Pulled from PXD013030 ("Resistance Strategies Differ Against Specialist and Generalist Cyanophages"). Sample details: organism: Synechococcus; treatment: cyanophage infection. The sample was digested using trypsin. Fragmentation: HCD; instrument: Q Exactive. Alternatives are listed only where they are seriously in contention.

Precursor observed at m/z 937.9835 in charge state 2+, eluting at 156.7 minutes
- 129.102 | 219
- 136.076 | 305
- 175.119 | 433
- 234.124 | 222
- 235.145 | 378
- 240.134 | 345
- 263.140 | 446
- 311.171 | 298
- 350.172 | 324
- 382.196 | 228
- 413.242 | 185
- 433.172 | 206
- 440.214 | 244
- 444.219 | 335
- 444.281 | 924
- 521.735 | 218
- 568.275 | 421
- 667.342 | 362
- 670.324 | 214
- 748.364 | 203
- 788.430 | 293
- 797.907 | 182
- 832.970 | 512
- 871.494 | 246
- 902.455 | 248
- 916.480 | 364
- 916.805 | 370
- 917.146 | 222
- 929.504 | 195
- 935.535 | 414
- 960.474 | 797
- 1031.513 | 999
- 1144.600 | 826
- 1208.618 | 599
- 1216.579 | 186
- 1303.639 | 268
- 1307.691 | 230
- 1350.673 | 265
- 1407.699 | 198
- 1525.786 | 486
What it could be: {"[Delta:H(2)C(2)]-VNAEQVSSYGALADPSLK": "40%"}
Measured neutral mass: 1873.952 Da
Fragment annotation:
- 129.102 | 219 "y1-H2O"
- 136.076 | 305 "Y immonium"
- 175.119 | 433 "none"
- 234.124 | 222 "none"
- 235.145 | 378 "none"
- 240.134 | 345 "b2"
- 263.140 | 446 "none"
- 311.171 | 298 "b3"
- 350.172 | 324 "none"
- 382.196 | 228 "none"
- 413.242 | 185 "none"
- 433.172 | 206 "none"
- 440.214 | 244 "b4"
- 444.219 | 335 "none"
- 444.281 | 924 "y4"
- 521.735 | 218 "none"
- 568.275 | 421 "b5"
- 667.342 | 362 "b6"
- 670.324 | 214 "none"
- 748.364 | 203 "none"
- 788.430 | 293 "none"
- 797.907 | 182 "none"
- 832.970 | 512 "none"
- 871.494 | 246 "y9"
- 902.455 | 248 "none"
- 916.480 | 364 "none"
- 916.805 | 370 "none"
- 917.146 | 222 "none"
- 929.504 | 195 "none"
- 935.535 | 414 "none"
- 960.474 | 797 "none"
- 1031.513 | 999 "none"
- 1144.600 | 826 "none"
- 1208.618 | 599 "y12"
- 1216.579 | 186 "none"
- 1303.639 | 268 "none"
- 1307.691 | 230 "y13"
- 1350.673 | 265 "none"
- 1407.699 | 198 "none"
- 1525.786 | 486 "none"